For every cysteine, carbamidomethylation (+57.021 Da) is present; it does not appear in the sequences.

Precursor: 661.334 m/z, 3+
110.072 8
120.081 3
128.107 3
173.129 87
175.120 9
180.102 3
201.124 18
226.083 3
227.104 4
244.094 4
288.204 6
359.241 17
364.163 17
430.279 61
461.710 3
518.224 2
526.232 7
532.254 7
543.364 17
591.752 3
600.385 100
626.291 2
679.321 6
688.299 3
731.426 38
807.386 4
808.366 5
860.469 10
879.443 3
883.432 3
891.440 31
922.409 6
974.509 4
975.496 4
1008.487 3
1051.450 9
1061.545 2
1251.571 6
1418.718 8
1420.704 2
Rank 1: SLPEHPAFQ[Deamidated]NEMGIAALR
Probability correct: 80%
Alternative assignments: SLPEHPAFQN[Deamidated]EMGIAALR 20%
These differ only in where the modification sits.
From protein: TBC1 domain family member 9 (TBC1D9, Q6ZT07); Location: 567-584
Fragment matches, assuming the first: 600.385 y6 | 173.129 a2 | 430.279 y4 | 731.426 y7 | 891.440 y16(2+) | 201.124 b2 | 543.364 y5 | 359.241 y3 | 364.163 internal PEH | 860.469 y8 | 175.120 y1 | 110.072 H immonium | 1418.718 y13 | 532.254 internal PEHPA | 1251.571 b11 | 288.204 y2 | 679.321 internal PEHPAF | 227.104 internal PE | 244.094 internal Q[Deamidated]N | 974.509 y9 | 1008.487 b9 | 688.299 internal PAFQ[Deamidated]NE | 879.443 b8 | 120.081 F immonium | 626.291 b11(2+)

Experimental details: Sampled organism(s): Homo sapiens. The protease used was trypsin. Fragmentation | HCD.